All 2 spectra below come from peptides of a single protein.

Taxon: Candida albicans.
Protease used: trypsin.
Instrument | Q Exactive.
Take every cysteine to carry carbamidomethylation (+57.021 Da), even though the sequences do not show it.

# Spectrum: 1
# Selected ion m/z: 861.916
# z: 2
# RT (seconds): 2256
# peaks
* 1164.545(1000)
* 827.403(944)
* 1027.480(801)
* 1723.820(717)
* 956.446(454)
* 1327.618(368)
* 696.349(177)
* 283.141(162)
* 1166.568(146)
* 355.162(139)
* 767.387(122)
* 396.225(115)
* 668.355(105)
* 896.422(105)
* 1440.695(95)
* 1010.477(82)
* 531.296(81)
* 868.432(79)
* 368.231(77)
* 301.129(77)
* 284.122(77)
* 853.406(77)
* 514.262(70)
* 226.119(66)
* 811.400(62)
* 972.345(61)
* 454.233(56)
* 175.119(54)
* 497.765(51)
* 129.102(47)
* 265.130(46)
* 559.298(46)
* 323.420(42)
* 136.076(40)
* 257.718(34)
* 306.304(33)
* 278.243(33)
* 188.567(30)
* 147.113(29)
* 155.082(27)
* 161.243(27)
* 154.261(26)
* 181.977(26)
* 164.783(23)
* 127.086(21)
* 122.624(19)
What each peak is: 127.086: a2; 136.076: immonium Y; 155.082: b2; 175.119: y1; 226.119: internal PQ; 265.130: b3-H2O; 283.141: b3; 301.129: internal YH; 368.231: a4; 396.225: b4; 668.355: a6; 696.349: b6; 767.387: b7; 827.403: y7; 853.406: parent-NH3^2+; 868.432: a8; 896.422: b8; 956.446: y8; 1027.480: y9; 1164.545: y10; 1327.618: y11; 1440.695: y12
Shortlist: {"GPQLYHAEPSGTFYR": 0.99}

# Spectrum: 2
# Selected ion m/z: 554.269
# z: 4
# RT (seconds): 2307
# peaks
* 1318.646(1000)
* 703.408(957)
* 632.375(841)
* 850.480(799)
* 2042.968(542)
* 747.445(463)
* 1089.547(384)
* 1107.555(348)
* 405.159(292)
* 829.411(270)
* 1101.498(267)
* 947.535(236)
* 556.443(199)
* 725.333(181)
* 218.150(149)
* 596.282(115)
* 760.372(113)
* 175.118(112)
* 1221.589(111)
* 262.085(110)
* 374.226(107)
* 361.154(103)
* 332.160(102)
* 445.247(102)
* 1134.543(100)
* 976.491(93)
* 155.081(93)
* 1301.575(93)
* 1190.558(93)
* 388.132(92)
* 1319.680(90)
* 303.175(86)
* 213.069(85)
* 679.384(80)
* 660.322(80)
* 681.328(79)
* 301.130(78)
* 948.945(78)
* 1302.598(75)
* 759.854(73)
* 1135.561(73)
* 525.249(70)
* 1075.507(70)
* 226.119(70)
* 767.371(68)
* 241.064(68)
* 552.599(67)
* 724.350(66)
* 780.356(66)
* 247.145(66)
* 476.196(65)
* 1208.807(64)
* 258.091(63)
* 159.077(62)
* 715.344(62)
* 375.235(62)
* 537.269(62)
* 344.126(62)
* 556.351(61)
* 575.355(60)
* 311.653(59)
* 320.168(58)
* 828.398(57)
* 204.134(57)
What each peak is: 155.081: b2; 218.150: y2; 552.599: y14^3+; 715.344: y12-H2O^2+; 724.350: y12^2+; 759.854: y13^2+; 767.371: b7; 828.398: y14^2+; 829.411: y6; 976.491: y7; 1134.543: y9; 1221.589: y10; 1318.646: y11; 2042.968: y17-NH3
Shortlist: {"GPQLYHAEPSGTFYRYEAK": 0.99}
Probable second peptide in the scan: CPFAGTVSIR (2+), giving 175.118: y1; 258.091: b2; 375.235: y3; 405.159: b3; 476.196: b4; 575.355: y5; 632.375: y6; 703.408: y7; 850.480: y8; 947.535: y9

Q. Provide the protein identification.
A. Proteasome subunit alpha type (PUP2, Q59PZ1).

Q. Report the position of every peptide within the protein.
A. GPQLYHAEPSGTFYR (152-166), GPQLYHAEPSGTFYRYEAK (152-170).

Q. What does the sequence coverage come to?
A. 19 of the 255 residues, or 7%.